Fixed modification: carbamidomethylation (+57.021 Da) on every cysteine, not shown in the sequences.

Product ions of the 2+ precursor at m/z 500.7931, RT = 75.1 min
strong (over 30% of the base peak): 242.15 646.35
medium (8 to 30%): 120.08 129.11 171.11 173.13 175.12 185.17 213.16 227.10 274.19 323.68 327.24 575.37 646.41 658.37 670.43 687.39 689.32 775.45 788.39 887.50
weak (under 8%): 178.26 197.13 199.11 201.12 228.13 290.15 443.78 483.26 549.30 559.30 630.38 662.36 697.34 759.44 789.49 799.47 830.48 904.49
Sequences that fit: {"IGALPTVSSR": "99%"}
Share of listed intensity explained: 47%
From protein: HTH-type transcriptional regulator PcaQ (pcaQ, Q2K055)
Location: 100-109
Protein's organism: Rhizobium etli
Order not shown by the fragments: T6-S9
Peaks accounted for: 171.11 is b2 | 173.13 is internal TV-CO | 175.12 is y1 | 199.11 is internal PT | 201.12 is internal TV | 242.15 is b3 | 323.68 is y6²⁺ | 549.30 is y5 | 646.35 is y6 | 759.44 is y7 | 830.48 is y8 | 887.50 is y9

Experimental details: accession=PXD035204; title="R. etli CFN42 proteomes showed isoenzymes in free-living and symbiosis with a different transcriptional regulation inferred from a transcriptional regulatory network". Sample source (organism): Rhizobium etli CFN 42. Sample conditions: strain: CFN42; material: free-living cells; setting: free-living culture; time: 6 h growth; medium: minimal medium with ammonium chloride and succinate. Digestion: trypsin. Instrument and fragmentation method: LTQ, HCD.